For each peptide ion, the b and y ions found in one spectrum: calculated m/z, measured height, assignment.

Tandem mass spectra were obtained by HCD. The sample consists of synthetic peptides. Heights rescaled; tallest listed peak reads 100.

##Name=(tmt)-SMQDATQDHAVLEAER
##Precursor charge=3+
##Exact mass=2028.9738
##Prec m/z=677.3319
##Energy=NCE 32
M/Z       Abund     annotation
-----------------------------
175.119   33        y_1
304.162   2         y_2
317.202   6         b_1
375.199   22        y_3
448.243   9         b_2
462.749   43        y_8(2+)
504.241   19        y_4
520.262   12        y_9(2+)
576.301   13        b_3
584.291   4         y_10(2+)
617.325   53        y_5
622.282   67        b_9(2+)
634.815   13        y_11(2+)
657.801   58        b_10(2+)
670.334   27        y_12(2+)
691.328   66        b_4
707.335   36        b_11(2+)
716.394   84        y_6
762.365   35        b_5
763.877   16        b_12(2+)
787.431   100       y_7
828.398   19        b_13(2+)
863.413   27        b_6
863.917   7         b_14(2+)
924.490   32        y_8
928.438   12        b_15(2+)
991.472   13        b_7
1039.517  26        y_9
1106.499  61        b_8
1167.575  10        y_10
1268.623  4         y_11
1454.687  2         y_13
END

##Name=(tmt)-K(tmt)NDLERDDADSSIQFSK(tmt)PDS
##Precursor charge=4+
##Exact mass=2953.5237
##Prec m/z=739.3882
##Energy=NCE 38
M/Z       Abund     annotation
-----------------------------
106.050   11        y_1
221.077   11        y_2
294.218   5         b_1(2+)
318.130   74        y_3
408.753   42        b_3(2+)
443.922   11        b_7(3+)
482.265   58        b_8(3+)
544.286   100       b_10(3+)
573.297   21        b_11(3+)
587.428   21        b_1
602.307   53        b_12(3+)
607.867   11        b_6(2+)
640.002   16        b_13(3+)
665.380   26        b_7(2+)
675.387   58        y_4
682.688   37        b_14(3+)
722.893   63        b_8(2+)
762.419   74        y_5
815.925   100       b_10(2+)
859.441   37        b_11(2+)
879.808   16        b_17(3+)
902.958   79        b_12(2+)
909.488   63        y_6
959.500   37        b_13(2+)
1023.529  26        b_14(2+)
1037.547  21        y_7
END

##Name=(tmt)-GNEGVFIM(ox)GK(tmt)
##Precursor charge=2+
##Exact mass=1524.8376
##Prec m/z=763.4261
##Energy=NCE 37
M/Z       Abund     annotation
-----------------------------
287.192   19        b_1
376.276   23        y_1
401.235   26        b_2
433.297   59        y_2
530.277   49        b_3
580.333   11        y_3
587.299   62        b_4
686.367   94        b_5
693.417   3         y_4
833.435   100       b_6
840.485   6         y_5
946.520   56        b_7
996.575   3         y_7
1093.555  3         b_8
1150.576  2         b_9
END

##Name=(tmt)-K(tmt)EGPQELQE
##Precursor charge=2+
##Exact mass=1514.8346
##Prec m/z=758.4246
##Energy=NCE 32
M/Z       Abund     annotation
-----------------------------
148.060   1         y_1
276.119   8         y_2
389.203   2         y_3
435.776   3         b_4(2+)
499.805   24        b_5(2+)
564.327   100       b_6(2+)
587.428   7         b_1
620.869   50        b_7(2+)
684.898   34        b_8(2+)
716.471   6         b_2
773.492   4         b_3
998.604   3         b_5
1127.646  6         b_6
1240.730  3         b_7
END

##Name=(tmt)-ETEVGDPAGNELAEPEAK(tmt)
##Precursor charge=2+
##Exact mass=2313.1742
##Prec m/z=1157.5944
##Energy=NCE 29
M/Z       Abund     annotation
-----------------------------
359.213   5         b_1
376.276   8         y_1
447.313   11        y_2
589.303   7         b_3
673.408   49        y_4
688.371   13        b_4
727.888   2         y_12(2+)
802.451   9         y_5
860.420   100       b_6
873.488   10        y_6
986.572   6         y_7
1028.510  5         b_8
1199.574  3         b_10
1286.679  3         y_10
1328.617  4         b_11
1441.701  2         b_12
1454.769  72        y_12
1512.738  6         b_13
1569.796  2         y_13
1626.817  6         y_14
1641.781  21        b_14
1725.886  2         y_15
1867.876  2         b_16
1938.913  2         b_17
END

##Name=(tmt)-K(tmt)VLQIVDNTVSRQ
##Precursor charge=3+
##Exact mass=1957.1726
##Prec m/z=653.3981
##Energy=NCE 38
M/Z       Abund     annotation
-----------------------------
147.076   15        y_1
294.218   23        b_1(2+)
303.178   2         y_2
343.752   34        b_2(2+)
390.210   7         y_3
400.294   45        b_3(2+)
464.323   100       b_4(2+)
489.278   6         y_4
520.865   39        b_5(2+)
570.399   17        b_6(2+)
587.428   7         b_1
590.326   6         y_5
627.913   34        b_7(2+)
684.934   10        b_8(2+)
686.497   3         b_2
704.369   28        y_6
735.458   8         b_9(2+)
799.581   4         b_3
819.396   17        y_7
828.508   3         b_11(2+)
918.464   15        y_8
927.639   5         b_4
1031.548  9         y_9
1040.723  1         b_5
1159.607  5         y_10
1272.691  3         y_11
1371.759  2         y_12
END

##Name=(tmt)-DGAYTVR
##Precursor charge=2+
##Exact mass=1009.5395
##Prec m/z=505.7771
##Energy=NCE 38
M/Z       Abund     annotation
-----------------------------
175.119   100       y_1
274.187   4         y_2
345.197   21        b_1
375.235   4         y_3
402.219   5         b_2
473.256   37        b_3
538.298   6         y_4
609.336   5         y_5
636.319   47        b_4
666.357   53        y_6
737.367   51        b_5
836.435   10        b_6
END